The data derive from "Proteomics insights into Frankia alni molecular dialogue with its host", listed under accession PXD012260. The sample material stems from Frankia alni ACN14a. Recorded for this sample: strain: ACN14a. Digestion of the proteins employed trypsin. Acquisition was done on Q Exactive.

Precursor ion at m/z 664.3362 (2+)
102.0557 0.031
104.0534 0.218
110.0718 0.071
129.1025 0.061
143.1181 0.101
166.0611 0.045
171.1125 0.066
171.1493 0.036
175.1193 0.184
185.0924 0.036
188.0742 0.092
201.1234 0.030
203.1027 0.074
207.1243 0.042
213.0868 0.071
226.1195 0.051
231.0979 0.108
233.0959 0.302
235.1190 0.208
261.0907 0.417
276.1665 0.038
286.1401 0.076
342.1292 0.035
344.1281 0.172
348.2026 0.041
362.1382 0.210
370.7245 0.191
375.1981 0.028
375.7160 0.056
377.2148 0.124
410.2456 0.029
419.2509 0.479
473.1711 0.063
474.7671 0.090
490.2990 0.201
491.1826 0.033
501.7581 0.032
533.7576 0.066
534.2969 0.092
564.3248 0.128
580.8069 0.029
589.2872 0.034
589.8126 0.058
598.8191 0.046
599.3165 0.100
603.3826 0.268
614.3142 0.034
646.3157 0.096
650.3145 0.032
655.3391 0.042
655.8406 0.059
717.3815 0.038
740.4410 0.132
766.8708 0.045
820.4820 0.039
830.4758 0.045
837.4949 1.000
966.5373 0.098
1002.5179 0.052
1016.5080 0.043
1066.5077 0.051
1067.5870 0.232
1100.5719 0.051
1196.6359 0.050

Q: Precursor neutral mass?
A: Using (m/z − 1.00728) × 2, the mass is 1326.658 Da.

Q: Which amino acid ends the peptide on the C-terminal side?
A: Residue: arginine (R).

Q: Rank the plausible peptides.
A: METEPHLLTTR, probability 0.99

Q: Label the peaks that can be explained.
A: immonium E (102.0557), immonium M (104.0534), immonium H (110.0718), y1 (175.1193), TT-H2O internal (185.0924), TT internal (203.1027), PH-CO internal (207.1243), ET-H2O internal (213.0868), ET internal (231.0979), a2 (233.0959), PH internal (235.1190), b2 (261.0907), y2 (276.1665), b3-H2O (344.1281), PHL internal (348.2026), b3 (362.1382), y6^2+ (370.7245), y3 (377.2148), y7-H2O^2+ (410.2456), y7^2+ (419.2509), b4-H2O (473.1711), y8-H2O^2+ (474.7671), y4 (490.2990), b4 (491.1826), y9^2+ (534.2969), y10-H2O^2+ (589.8126), y10^2+ (598.8191), y5 (603.3826), p-H2O^2+ (655.3391), p-H2O^2+ 13C (655.8406), y6 (740.4410), y7 (837.4949), y8 (966.5373), y9 (1067.5870), y10 (1196.6359)

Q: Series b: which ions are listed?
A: b2, b3 and b4.

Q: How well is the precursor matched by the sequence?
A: From the calculated m/z, 664.3374, an error of -1.8 ppm follows.

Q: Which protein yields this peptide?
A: Transcription termination factor Rho (rho, Q0RD98), residues 517 to 527.

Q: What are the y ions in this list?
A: y1, y2, y3, y4, y5, y6, y7, y8, y9 and y10.